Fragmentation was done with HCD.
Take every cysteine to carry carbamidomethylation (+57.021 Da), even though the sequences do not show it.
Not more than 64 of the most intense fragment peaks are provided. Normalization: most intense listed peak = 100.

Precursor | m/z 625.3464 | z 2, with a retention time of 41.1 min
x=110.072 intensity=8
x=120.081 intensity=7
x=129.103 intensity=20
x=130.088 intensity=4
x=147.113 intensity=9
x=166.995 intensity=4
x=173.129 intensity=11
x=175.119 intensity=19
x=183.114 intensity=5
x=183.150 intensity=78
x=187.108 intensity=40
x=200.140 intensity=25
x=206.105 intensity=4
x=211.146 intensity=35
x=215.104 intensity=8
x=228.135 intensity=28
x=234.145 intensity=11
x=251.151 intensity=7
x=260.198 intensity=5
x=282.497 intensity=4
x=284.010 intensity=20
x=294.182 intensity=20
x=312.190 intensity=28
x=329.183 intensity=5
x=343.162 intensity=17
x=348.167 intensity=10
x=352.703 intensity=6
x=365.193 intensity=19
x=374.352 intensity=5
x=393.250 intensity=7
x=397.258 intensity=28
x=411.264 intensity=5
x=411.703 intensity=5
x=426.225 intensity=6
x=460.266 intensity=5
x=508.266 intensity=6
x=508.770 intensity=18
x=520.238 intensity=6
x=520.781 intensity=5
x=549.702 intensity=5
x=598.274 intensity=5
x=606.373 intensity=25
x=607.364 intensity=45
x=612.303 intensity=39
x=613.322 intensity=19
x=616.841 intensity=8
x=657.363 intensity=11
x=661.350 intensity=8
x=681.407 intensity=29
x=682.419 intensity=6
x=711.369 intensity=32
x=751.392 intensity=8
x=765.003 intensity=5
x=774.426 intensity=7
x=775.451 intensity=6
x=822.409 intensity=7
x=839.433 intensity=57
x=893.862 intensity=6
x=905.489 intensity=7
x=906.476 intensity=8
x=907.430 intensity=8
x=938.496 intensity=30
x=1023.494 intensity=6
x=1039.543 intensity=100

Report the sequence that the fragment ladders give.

The uncharged mass of the precursor at m/z 625.3464 (2+) is 1248.678 Da.

y ions: C-terminus first, starting mass water plus a proton (19.018):
y1 175.119: +156.101 = R
y3 426.225: +251.106 = a gap (could be H + N, in either order)
y4 612.303: +186.078 = W
y5 711.369: +99.066 = V
y6 839.433: +128.064 = Q
y8 1039.543: +200.110 = a gap (could be L/I + S, or T + V, in either order)
Last y -> MH+ (whole peptide): 210.14 = a gap (could be L/I + P, in either order)

The b-ion series, read from the N-terminus, with a start of 1.007 (one proton):
b2 211.146: +210.139 = a gap (could be L/I + P, in either order)
b3 312.190: +101.044 = T
b4 411.264: +99.074 = V
b 938.496: +527.232 = a stretch that the mass alone does not identify
Whole peptide (MH+, less water) minus the last b ion: 293.18 = a gap (could be H + R, in either order)

From b 938.496, y 426.225 and the neutral mass: 114.03 = N
From b 938.496, y 175.119 and the neutral mass: 137.08 = H

Together the steps give [210.139 Da]TVQVWNHR, with each open stretch written as its mass.

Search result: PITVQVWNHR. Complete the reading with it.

The gap of 210.139 is PI, calculated 210.137.
The whole peptide comes to 1248.673 Da, against 1248.678 measured.

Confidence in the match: confident, 99%
Matched peaks: {"110.072": "Imm-H", "175.119": "y1", "183.150": "a2", "200.140": "VQ-28 internal", "211.146": "b2", "228.135": "VQ internal", "294.182": "b3-18", "312.190": "b3", "329.183": "TVQ internal", "393.250": "b4-18", "411.264": "b4", "411.703": "y6-17^2+", "426.225": "y3", "612.303": "y4", "616.841": "p-17^2+", "711.369": "y5", "822.409": "y6-17", "839.433": "y6", "938.496": "b8", "1039.543": "y8"}